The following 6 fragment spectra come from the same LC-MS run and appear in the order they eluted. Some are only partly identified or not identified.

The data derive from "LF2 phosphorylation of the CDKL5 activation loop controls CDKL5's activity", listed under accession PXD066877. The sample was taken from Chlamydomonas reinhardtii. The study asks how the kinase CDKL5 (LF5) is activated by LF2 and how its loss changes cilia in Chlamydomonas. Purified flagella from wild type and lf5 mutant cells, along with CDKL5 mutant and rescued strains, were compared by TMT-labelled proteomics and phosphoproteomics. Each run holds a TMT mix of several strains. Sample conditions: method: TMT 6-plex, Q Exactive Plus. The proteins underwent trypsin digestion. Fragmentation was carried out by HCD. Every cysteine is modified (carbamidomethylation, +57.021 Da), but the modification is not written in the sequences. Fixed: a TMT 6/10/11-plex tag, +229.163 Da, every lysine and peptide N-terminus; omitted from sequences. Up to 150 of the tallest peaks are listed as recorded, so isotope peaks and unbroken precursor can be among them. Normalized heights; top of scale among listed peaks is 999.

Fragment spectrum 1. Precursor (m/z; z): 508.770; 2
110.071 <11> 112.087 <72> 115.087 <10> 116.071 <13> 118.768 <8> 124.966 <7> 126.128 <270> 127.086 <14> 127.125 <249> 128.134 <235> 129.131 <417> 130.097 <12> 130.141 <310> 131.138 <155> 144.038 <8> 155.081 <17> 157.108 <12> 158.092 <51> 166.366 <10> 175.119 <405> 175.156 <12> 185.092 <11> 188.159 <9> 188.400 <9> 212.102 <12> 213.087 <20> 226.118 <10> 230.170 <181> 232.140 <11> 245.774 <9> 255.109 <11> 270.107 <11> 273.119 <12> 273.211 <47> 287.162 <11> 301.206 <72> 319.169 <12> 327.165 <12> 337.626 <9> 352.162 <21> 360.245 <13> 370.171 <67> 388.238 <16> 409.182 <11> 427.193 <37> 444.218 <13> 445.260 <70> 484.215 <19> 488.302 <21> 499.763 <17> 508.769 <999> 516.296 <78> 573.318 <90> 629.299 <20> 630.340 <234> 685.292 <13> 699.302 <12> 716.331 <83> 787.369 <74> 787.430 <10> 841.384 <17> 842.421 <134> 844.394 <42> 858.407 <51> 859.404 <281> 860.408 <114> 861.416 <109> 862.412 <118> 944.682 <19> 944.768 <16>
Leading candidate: ASGAGGPDR, probability 0.95
Formula: C38[13C]4H70N13[15N]O15; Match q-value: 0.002; Protein: Protein kinase domain-containing protein (CHLRE_09g402478v5, A0A2K3DF38); Precursor neutral mass: 1015.525 Da
Labelled peaks: 508.769 -> prec++, 129.131 -> tag reporter, 175.119 -> y1+, 130.141 -> tag reporter, 126.128 -> tag reporter, 127.125 -> tag reporter, 128.134 -> tag reporter, 630.340 -> b6+, 230.170 -> tag ion, 131.138 -> tag reporter, 842.421 -> b8+, 573.318 -> b5+, 716.331 -> y8+, 516.296 -> b4+, 112.087 -> R-NH3 immonium, 301.206 -> b1+, 445.260 -> b3+, 370.171 -> y3-NH3+, 158.092 -> y1-NH3+, 273.211 -> a1+, 427.193 -> y4-NH3+, 488.302 -> a4+, 213.087 -> int PD, 629.299 -> y7+, 484.215 -> y5-NH3+, 155.081 -> int GP, 499.763 -> prec-H2O++, 388.238 -> b2+, 127.086 -> int GP-CO, 360.245 -> a2+, 444.218 -> y4+, 273.119 -> y2-NH3+, 699.302 -> y8-NH3+, 157.108 -> y1-H2O+, 212.102 -> int GGP, 270.107 -> int GPD, 185.092 -> int PD-CO

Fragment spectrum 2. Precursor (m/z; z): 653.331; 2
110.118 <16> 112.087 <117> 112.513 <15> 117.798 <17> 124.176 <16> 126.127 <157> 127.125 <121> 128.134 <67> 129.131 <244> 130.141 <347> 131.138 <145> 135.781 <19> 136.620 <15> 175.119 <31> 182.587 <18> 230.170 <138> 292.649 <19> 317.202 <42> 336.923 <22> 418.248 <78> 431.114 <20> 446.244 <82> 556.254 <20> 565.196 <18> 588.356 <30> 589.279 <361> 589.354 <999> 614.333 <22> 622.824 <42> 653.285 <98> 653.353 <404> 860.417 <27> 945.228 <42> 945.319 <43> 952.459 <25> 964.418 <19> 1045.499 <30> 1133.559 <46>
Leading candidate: no reliable match
Precursor neutral mass: 1304.647 Da

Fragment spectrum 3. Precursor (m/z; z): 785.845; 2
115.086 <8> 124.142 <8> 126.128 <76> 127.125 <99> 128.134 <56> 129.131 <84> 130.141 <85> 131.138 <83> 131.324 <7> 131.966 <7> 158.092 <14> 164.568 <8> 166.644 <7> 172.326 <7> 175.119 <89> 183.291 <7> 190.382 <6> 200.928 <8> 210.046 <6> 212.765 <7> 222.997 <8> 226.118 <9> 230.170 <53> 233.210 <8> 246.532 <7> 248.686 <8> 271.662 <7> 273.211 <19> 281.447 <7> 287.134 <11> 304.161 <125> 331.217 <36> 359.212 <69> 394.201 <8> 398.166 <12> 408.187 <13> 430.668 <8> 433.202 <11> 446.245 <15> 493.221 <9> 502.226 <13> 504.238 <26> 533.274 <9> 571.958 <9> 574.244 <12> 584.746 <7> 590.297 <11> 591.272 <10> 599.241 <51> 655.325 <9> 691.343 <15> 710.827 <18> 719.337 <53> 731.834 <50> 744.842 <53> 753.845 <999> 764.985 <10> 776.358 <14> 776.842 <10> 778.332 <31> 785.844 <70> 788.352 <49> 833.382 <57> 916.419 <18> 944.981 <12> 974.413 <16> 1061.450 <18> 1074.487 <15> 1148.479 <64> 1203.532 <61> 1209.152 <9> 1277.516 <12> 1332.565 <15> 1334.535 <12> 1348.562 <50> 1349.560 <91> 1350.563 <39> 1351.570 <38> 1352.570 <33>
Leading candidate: ESSGEGGM[+15.9949]SAEER, probability 0.99
Formula: C57[13C]4H100N17[15N]O28S; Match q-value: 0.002; Precursor neutral mass: 1569.675 Da
Labelled peaks: 753.845 -> prec-CH4SO++, 304.161 -> y2+, 127.125 -> tag reporter, 175.119 -> y1+, 130.141 -> tag reporter, 129.131 -> tag reporter, 131.138 -> tag reporter, 126.128 -> tag reporter, 785.844 -> prec++, 359.212 -> b1+, 1148.479 -> y12-CH4SO+, 1203.532 -> b11-CH4SO+, 833.382 -> b7+, 128.134 -> tag reporter, 230.170 -> tag ion, 719.337 -> b5+, 788.352 -> y8-CH4SO+, 331.217 -> a1+, 504.238 -> y4+, 1061.450 -> y11-CH4SO+, 916.419 -> b8-CH4SO+, 974.413 -> y10-CH4SO+, 691.343 -> a5+, 446.245 -> b2+, 1074.487 -> b10-CH4SO+, 1332.565 -> b12-CH4SO+, 158.092 -> y1-NH3+, 776.358 -> b6+, 574.244 -> y5-NH3+, 398.166 -> y7++, 433.202 -> y3+, 590.297 -> b4+, 287.134 -> y2-NH3+, 776.842 -> prec-H2O++, 591.272 -> y5+, 533.274 -> b3+

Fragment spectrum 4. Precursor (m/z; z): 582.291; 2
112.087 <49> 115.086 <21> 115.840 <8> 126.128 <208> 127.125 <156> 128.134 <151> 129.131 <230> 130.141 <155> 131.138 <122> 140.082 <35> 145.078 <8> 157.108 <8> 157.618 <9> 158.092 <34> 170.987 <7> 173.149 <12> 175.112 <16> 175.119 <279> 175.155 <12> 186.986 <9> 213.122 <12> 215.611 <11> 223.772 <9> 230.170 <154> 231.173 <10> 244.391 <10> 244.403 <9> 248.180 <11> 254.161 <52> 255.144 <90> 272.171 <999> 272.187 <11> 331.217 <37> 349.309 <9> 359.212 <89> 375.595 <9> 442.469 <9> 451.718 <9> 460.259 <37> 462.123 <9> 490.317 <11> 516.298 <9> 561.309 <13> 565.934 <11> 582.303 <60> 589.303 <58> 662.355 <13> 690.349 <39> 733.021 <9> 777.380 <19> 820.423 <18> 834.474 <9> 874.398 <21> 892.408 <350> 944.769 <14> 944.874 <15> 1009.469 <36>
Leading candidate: ETETSDPR, probability 0.95
Formula: C44[13C]4H79N12[15N]O20; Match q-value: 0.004; Protein: Uncharacterized protein (CHLRE_02g091900v5, A0A2K3E1D8); Precursor neutral mass: 1162.567 Da
Labelled peaks: 272.171 -> y2+, 892.408 -> b6+, 175.119 -> y1+, 129.131 -> tag reporter, 126.128 -> tag reporter, 127.125 -> tag reporter, 130.141 -> tag reporter, 230.170 -> tag ion, 128.134 -> tag reporter, 131.138 -> tag reporter, 255.144 -> y2-NH3+, 359.212 -> b1+, 589.303 -> b3+, 254.161 -> y2-H2O+, 112.087 -> R-NH3 immonium, 690.349 -> b4+, 331.217 -> a1+, 460.259 -> b2+, 158.092 -> y1-NH3+, 874.398 -> b6-H2O+, 777.380 -> b5+, 561.309 -> a3+, 662.355 -> a4+, 231.173 -> tag ion M+1, 157.108 -> y1-H2O+

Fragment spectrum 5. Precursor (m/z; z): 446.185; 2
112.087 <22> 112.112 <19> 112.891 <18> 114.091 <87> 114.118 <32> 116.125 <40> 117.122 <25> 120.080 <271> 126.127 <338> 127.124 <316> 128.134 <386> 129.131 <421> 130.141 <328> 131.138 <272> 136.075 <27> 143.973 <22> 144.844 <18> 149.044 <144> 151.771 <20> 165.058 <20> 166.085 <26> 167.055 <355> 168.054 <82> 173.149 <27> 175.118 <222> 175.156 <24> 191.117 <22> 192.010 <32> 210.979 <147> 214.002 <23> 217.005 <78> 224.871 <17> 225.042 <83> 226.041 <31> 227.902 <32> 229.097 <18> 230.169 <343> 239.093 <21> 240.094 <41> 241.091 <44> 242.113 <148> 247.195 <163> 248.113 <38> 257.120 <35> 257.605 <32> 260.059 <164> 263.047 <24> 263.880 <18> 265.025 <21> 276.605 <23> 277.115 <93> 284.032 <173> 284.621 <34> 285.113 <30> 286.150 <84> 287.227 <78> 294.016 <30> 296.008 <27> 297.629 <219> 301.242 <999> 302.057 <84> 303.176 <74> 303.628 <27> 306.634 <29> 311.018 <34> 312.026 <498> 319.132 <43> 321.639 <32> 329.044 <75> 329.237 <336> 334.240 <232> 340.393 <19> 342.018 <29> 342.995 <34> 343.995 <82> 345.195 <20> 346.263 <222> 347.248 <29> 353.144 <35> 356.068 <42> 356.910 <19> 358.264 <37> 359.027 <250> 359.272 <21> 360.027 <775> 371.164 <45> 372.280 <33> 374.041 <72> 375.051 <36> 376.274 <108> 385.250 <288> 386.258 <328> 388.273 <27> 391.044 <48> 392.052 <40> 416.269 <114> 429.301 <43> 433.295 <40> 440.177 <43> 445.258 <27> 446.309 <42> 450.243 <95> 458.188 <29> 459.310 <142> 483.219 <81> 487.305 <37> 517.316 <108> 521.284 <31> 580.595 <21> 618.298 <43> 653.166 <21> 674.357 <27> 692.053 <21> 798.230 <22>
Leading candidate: no confident match
Precursor neutral mass: 890.355 Da

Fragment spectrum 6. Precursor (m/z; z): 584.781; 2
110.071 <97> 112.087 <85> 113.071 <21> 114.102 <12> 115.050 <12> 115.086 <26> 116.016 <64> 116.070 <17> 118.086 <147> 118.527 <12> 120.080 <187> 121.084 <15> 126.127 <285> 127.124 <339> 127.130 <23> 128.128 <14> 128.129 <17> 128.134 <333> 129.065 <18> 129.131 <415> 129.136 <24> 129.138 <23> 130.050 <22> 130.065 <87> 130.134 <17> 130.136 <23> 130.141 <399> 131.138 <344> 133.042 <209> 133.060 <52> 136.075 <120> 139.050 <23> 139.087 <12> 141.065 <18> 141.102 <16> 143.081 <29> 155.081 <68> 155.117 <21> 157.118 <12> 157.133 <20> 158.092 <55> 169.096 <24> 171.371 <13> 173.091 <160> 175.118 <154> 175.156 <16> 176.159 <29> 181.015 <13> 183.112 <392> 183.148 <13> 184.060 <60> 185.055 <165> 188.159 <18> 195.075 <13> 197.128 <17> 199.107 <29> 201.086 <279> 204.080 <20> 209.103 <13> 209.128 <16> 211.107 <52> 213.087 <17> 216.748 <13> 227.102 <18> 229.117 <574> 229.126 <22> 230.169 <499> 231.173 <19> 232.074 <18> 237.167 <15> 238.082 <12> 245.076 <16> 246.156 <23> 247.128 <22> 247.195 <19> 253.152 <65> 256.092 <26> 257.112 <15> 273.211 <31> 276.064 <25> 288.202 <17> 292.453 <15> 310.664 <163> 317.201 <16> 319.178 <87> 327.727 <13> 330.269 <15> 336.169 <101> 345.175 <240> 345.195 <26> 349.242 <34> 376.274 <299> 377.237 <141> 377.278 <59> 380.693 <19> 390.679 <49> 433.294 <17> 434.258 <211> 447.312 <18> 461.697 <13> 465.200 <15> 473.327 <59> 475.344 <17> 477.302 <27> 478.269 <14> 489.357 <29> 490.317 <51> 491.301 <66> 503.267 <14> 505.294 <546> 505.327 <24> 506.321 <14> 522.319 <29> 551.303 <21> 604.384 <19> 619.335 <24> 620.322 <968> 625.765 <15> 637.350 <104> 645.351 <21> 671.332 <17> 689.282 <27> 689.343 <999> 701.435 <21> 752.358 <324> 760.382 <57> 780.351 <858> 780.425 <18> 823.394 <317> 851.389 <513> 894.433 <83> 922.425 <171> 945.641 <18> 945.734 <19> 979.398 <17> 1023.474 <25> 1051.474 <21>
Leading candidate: FGADCAAEV, probability 0.95
Formula: C47[13C]4H78N11[15N]O17S; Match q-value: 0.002; Protein: tRNA nucleotidyltransferase/poly(A) polymerase RNA and SrmB- binding domain-containing protein (CHLRE_17g726000v5, A0A2K3CQM4); Precursor neutral mass: 1167.547 Da
Labelled peaks: 620.322 -> b4+, 780.351 -> b5+, 229.117 -> y2-H2O+, 505.294 -> b3+, 851.389 -> b6+, 230.169 -> tag ion, 129.131 -> tag reporter, 130.141 -> tag reporter, 131.138 -> tag reporter, 127.124 -> tag reporter, 128.134 -> tag reporter, 752.358 -> a5+, 823.394 -> a6+, 126.127 -> tag reporter, 434.258 -> b2+, 133.042 -> C(cam) immonium, 120.080 -> F immonium, 922.425 -> b7+, 118.086 -> y1+, 377.237 -> b1+, 894.433 -> a7+, 349.242 -> a1+, 477.302 -> a3+, 1023.474 -> a8+, 129.136 -> tag reporter, 129.138 -> tag reporter, 130.136 -> tag reporter, 127.130 -> tag reporter, 247.128 -> y2+, 1051.474 -> b8+, 231.173 -> tag ion M+1, 128.129 -> tag reporter, 130.134 -> tag reporter, 121.084 -> F immonium M+1, 128.128 -> tag reporter